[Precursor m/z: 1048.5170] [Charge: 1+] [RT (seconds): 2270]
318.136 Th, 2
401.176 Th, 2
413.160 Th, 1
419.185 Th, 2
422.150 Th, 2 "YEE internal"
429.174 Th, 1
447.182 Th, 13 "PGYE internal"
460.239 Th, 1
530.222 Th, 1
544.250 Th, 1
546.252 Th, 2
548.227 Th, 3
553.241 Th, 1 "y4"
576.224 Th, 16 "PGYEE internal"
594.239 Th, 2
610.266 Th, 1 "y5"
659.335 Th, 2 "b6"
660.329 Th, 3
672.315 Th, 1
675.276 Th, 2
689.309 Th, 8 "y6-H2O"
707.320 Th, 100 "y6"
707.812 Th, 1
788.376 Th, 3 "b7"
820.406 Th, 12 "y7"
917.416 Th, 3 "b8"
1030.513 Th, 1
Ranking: {"EVIPGYEEL": "95%"}
Modifications: none
Formula: C48H73N9O17
Mass error: -2.6 ppm
Source protein: Cytoplasmic FMR1-interacting protein 2 (CYFIP2, Q96F07)
Protein positions: 229-237
Organism: Homo sapiens
Precursor neutral mass: 1047.510 Da

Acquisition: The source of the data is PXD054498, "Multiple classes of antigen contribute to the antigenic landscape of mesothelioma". This one is from Homo sapiens. Recorded for this sample: material: pleural effusion cells; clinical group: epithelioid malignant pleural mesothelioma; extract: HLA class I peptides (W6/32 immunoprecipitation). There was no protease digestion in this experiment. Spectra were acquired on Bruker Daltonics timsTOF series.